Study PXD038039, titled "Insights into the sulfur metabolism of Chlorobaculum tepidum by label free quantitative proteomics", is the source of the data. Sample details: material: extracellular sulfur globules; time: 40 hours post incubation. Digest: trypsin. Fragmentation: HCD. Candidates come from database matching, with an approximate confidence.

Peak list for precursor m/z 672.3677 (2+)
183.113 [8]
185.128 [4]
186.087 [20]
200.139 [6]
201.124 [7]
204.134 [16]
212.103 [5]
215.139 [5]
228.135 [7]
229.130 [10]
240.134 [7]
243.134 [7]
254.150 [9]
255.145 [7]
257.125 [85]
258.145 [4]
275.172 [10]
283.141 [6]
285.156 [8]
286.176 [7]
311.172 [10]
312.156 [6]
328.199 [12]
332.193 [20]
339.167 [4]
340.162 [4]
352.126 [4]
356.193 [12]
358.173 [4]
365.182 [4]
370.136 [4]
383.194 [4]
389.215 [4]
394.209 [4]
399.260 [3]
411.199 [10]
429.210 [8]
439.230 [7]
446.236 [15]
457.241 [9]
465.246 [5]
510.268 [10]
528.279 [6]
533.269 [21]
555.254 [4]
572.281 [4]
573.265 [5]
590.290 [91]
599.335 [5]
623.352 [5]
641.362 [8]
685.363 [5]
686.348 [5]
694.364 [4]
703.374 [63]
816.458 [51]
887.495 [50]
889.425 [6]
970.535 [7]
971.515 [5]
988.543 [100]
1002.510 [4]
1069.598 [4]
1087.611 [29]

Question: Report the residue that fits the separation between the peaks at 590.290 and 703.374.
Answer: Between the peaks lies a gap of 113.084, matching leucine or isoleucine (L/I), for which the residue mass is 113.084.

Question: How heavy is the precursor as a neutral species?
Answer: 1342.721 Da, where the mass equals 2 times (m/z − 1.00728).

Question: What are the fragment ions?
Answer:
| m/z | ion |
|---|---|
| 204.134 | y2 +GK |
| 275.172 | y3 +A |
| 332.193 | y4 +G |
| 446.236 | y5 +N |
| 533.269 | y6 +S |
| 590.290 | y7 +G |
| 703.374 | y8 +L |
| 816.458 | y9 +L |
| 887.495 | y10 +A |
| 988.543 | y11 +T |
| 1087.611 | y12 +V |
| 257.125 | b3 +AGQ |
| 356.193 | b4 +V |
| 457.241 | b5 +T |
| 528.279 | b6 +A |
| 641.362 | b7 +L |
| 258.145 | y3-NH3 |
| 429.210 | y5-NH3 |
| 572.281 | y7-H2O |
| 573.265 | y7-NH3 |
| 685.363 | y8-H2O |
| 686.348 | y8-NH3 |
| 970.535 | y11-H2O |
| 971.515 | y11-NH3 |
| 1069.598 | y12-H2O |
| 599.335 | y13-H2O++ |
| 339.167 | b4-NH3 |
| 439.230 | b5-H2O |
| 510.268 | b6-H2O |
| 623.352 | b7-H2O |
| 229.130 | a3 |
| 328.199 | a4 |
| 183.113 | int(VT-H2O) |
| 185.128 | int(AL) |
| 186.087 | int(GQ) |
| 200.139 | int(QV-CO) |
| 201.124 | int(VT) |
| 228.135 | int(QV) |
| 285.156 | int(GQV) |
| 286.176 | int(TAL) |
| 399.260 | int(TALL) |

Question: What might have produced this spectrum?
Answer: {"AGQVTALLGSNGAGK": "99%"}

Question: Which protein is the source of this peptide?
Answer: Putative ABC transporter ATP-binding protein CT0391 (CT0391, Q8KFD6), residues 32 to 46.